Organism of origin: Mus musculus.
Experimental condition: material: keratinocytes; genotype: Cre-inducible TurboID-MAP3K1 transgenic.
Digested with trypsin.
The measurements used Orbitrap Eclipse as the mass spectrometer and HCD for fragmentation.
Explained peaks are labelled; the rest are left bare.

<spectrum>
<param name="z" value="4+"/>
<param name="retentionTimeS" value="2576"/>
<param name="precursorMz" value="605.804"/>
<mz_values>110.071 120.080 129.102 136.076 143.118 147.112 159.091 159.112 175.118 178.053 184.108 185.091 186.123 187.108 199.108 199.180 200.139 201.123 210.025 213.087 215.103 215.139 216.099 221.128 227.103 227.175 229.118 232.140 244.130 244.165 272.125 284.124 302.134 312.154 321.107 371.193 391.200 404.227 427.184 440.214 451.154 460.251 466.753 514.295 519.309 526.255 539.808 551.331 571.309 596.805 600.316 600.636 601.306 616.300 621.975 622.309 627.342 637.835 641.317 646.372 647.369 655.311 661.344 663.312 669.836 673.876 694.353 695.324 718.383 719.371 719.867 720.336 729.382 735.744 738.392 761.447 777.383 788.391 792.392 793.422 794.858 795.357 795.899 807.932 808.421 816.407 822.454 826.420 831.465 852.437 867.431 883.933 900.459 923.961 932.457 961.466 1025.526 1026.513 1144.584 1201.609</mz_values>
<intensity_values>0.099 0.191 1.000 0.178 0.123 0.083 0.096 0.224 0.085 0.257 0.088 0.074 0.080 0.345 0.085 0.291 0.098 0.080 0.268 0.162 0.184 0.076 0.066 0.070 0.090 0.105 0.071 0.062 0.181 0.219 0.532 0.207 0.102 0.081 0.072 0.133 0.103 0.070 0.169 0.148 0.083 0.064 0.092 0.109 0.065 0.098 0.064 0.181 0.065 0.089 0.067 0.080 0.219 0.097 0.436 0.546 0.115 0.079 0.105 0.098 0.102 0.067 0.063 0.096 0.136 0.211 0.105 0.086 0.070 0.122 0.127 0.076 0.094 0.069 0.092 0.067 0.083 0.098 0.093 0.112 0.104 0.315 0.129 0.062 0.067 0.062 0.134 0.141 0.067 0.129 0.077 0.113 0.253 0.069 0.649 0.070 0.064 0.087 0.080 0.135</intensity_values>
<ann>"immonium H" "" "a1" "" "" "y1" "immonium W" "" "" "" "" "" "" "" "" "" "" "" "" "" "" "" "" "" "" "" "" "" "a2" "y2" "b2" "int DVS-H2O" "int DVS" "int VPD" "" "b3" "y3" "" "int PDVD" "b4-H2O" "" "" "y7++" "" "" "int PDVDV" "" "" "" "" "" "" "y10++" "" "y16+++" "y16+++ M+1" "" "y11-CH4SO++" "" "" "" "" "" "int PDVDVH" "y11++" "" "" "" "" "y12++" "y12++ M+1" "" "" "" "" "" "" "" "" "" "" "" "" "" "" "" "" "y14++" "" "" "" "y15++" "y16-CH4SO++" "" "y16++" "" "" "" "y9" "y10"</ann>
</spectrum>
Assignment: [+57.0215]-VDVSVPDVDVHGPDWNLKM[+15.9949]PK, probability 0.40 or VD[+57.0215]VSVPDVDVHGPDWNLKM[+15.9949]PK, probability 0.35
Too few site-determining ions to place the modification firmly.
Observed mass: 2419.187 Da